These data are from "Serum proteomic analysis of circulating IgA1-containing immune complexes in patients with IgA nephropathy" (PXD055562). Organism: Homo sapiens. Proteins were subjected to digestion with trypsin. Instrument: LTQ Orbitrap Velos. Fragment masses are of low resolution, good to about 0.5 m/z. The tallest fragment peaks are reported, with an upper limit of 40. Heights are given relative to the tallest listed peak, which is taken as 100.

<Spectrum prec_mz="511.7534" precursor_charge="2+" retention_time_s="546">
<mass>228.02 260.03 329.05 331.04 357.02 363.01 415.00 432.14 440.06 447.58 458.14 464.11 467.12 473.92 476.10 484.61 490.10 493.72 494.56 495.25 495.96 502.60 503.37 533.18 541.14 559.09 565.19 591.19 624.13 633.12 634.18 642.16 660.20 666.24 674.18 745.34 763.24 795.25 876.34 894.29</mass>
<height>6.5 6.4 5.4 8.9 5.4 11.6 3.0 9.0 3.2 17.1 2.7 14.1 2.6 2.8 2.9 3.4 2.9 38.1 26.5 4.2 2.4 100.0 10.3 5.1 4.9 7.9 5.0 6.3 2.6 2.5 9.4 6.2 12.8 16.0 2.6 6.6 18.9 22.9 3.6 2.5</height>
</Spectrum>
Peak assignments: y7 = 795.25; y8 +V = 894.29; y8 2+ = 447.58; b2 +QV = 228.02; b5-H2O = 559.09; b3 or y3 = 331.04; parent-H2O 2+ = 502.60
What it could be: {"QVCVFDPSK": "50%", "DFSNPMALK": "5%", "something else": "45%"}
Another sequence also explains some of the peaks.